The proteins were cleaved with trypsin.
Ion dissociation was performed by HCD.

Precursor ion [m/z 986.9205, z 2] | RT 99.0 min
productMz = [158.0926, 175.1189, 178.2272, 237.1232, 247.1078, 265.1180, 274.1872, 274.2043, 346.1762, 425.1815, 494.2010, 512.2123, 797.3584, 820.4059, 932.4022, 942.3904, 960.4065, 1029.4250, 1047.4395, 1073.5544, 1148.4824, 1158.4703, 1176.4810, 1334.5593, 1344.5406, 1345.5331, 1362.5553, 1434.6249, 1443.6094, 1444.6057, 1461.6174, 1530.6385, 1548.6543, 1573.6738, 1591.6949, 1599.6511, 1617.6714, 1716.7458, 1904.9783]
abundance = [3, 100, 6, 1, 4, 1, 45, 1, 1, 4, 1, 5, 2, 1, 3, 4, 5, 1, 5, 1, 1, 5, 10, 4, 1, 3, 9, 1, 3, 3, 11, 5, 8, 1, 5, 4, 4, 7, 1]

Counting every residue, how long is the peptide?
16 amino acid residues.

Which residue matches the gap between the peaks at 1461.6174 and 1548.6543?
The step is 87.0369; serine (S) has residue mass 87.0320 and matches it.

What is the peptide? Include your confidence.
#1 YTVQDESHSEWVSC[+47.9847]VR	0.85

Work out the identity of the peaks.
- 175.12: y1+
- 274.19: y2+
- 1461.62: b12+
- 1176.48: b10+
- 1362.56: b11+
- 1548.65: b13+
- 1530.64: b13-H2O+
- 512.21: y4+
- 960.41: b8+
- 1158.47: b10-H2O+
- 1047.44: b9+
- 425.18: y3+
- 1334.56: a11+
- 942.39: b8-H2O+
- 247.11: b2-H2O+
- 1444.61: b12-NH3+
- 1443.61: b12-H2O+
- 1345.53: b11-NH3+
- 158.09: y1-NH3+
- 797.36: y6+
- 346.18: b3-H2O+
- 1029.43: b9-H2O+
- 1148.48: a10+
- 494.20: y4-H2O+
- 1344.54: b11-H2O+
- 237.12: a2+
- 265.12: b2+